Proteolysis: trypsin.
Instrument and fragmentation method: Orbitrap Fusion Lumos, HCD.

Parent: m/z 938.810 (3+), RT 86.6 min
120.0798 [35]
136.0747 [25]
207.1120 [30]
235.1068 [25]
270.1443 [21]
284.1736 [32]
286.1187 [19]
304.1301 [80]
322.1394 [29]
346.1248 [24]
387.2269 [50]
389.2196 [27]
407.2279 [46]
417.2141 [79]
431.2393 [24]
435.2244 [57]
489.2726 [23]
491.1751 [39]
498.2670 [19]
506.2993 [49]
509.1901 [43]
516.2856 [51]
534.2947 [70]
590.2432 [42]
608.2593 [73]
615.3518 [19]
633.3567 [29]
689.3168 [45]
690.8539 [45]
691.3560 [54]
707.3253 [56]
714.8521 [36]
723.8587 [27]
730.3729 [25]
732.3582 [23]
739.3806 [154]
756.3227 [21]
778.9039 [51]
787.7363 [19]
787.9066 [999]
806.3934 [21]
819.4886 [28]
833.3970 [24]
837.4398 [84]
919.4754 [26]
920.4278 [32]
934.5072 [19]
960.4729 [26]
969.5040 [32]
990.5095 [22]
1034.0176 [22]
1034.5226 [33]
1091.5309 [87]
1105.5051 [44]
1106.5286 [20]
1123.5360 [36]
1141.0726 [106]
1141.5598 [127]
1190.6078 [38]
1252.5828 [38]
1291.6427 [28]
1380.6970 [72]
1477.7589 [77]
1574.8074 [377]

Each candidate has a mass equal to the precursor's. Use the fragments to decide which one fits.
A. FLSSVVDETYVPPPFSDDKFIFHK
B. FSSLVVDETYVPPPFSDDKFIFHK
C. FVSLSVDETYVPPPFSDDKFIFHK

Choose B, FSSLVVDETYVPPPFSDDKFIFHK. Matched b and y ions stand at 20 for A, 22 for B and 18 for C.

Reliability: confident, 99%
Fragment matches:
787.9066,y13 2+
1574.8074,y13
739.3806,y12 2+
1141.5598,b10
1141.0726,y19 2+
1091.5309,y18 2+
837.4398,y14 2+
304.1301,b3-H2O
417.2141,b4-H2O
1477.7589,y12
1380.6970,y11
534.2947,b5
435.2244,b4
691.3560,y11 2+ isotope
516.2856,b5-H2O
778.9039,y13-H2O 2+
387.2269,internal SSLV
506.2993,a5
407.2279,a4
690.8539,y11 2+
509.1901,internal DETY
1190.6078,y20 2+
1123.5360,b10-H2O
120.0798,imm. F
1034.5226,y17 2+ isotope
969.5040,y16 2+
284.1736,y2
207.1120,a2
633.3567,b6
322.1394,b3
819.4886,y6
960.4729,b9-H2O
136.0747,imm. Y
235.1068,b2
730.3729,b7-H2O
431.2393,y3
346.1248,internal DET
1034.0176,y17 2+
934.5072,y7
615.3518,b6-H2O